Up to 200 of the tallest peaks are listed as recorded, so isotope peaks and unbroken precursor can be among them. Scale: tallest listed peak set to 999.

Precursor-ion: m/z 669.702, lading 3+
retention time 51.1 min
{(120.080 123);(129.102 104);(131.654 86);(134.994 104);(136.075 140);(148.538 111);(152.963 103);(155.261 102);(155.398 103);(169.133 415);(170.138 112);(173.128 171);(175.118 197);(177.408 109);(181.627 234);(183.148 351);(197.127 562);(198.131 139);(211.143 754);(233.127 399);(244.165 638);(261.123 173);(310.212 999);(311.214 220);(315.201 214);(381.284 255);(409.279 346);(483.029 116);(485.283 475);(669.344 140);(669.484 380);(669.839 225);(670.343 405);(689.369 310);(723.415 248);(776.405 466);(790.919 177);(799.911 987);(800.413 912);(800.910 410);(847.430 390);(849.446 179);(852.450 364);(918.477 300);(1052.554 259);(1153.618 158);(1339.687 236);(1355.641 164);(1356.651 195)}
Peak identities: 244.165 (y2+ +PK); 315.201 (y3+ +A); 723.415 (y7+); 852.450 (y8+ +E); 1153.618 (y11+ +TSI); 799.911 (y16++); 849.446 (y17++ +V); 197.127 (b2+ +VP); 310.212 (b3+ +I); 409.279 (b4+ +V); 129.102 (y1-H2O+); 169.133 (a2+); 381.284 (a4+); 183.148 (int PI-CO); 211.143 (int PI); 233.127 (int PY-CO); 261.123 (int PY); 136.075 (immonium Y); 170.138 (a2+ M+1); 198.131 (b2+ M+1); 311.214 (b3+ M+1); 800.413 (y16++ M+1); 800.910 (y16++ M+2)
Putative peptide: VPIVPYGGATSIEGHTLAPK (probable, 90%)
Molecular formula: C92H147N23O27
Explained intensity: 62%
Observed mass: 2006.084 Da
Order not fixed by the main ion series: V1-P2, P5-A9, T10-I12, G14-L17, P19-K20

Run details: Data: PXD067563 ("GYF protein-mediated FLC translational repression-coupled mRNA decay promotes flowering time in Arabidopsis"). Taxon: Arabidopsis thaliana. Sample conditions: material: seedlings; time: 1 week old; genotype: wild type; treatment: GFP-Trap pull-down; extract: GFP-Trap immunoprecipitate, on-bead digest. The proteins underwent trypsin digestion. Precursors were fragmented using HCD; instrument: Orbitrap Eclipse.